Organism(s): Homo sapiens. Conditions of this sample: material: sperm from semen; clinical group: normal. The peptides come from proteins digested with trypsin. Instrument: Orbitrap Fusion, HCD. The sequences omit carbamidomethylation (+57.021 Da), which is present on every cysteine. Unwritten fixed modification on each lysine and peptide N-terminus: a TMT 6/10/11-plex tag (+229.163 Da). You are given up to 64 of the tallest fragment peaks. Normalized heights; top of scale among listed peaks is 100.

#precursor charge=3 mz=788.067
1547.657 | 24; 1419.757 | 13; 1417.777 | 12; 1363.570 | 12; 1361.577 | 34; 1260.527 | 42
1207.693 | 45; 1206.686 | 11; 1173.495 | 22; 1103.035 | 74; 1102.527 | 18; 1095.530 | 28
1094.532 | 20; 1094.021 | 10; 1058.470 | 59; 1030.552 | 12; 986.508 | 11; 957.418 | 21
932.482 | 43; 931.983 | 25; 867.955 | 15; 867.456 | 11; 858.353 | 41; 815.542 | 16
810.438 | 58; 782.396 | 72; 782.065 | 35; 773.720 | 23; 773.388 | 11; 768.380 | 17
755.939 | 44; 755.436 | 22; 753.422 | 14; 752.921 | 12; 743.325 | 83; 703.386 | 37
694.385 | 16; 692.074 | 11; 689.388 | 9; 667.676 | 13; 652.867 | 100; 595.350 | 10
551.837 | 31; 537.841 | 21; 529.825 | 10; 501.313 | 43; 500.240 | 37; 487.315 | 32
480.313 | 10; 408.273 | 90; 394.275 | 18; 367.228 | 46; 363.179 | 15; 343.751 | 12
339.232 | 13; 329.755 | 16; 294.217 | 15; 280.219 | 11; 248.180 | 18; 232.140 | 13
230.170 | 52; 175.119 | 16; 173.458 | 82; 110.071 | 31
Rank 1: KVEWTSDTVDNEHMGR (confidence 0.99)
Mods: only the fixed ones
Theoretical neutral mass: 2361.1789 Da
Matched intensity: 63%
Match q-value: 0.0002
Protein: E3 ubiquitin-protein ligase PPP1R11 (PPP1R11, O60927)
Neutral mass: 2361.179 Da
Annotation: imm H = 110.07, y1 = 175.12, intact tag = 230.17, y2 = 232.14, b1++ = 294.22, b2++ = 343.75, y3 = 363.18, b3++ = 408.27, y4 = 500.24, b4++ = 501.31, b5++ = 551.84, b6++ = 595.35, b7++ = 652.87, b8-H2O++ = 694.39, b8++ = 703.39, y6 = 743.33, b9++ = 752.92, b9++ M+1 = 753.42, p-H2O+++ = 782.07, p-NH3+++ = 782.40, b10++ = 810.44, b3 = 815.54, y7 = 858.35, b11++ = 867.46, b11++ M+1 = 867.96, b12++ = 931.98, b12++ M+1 = 932.48, y8 = 957.42, y9 = 1058.47, b15++ = 1094.53, y10 = 1173.50, y11 = 1260.53, y12 = 1361.58, y13 = 1547.66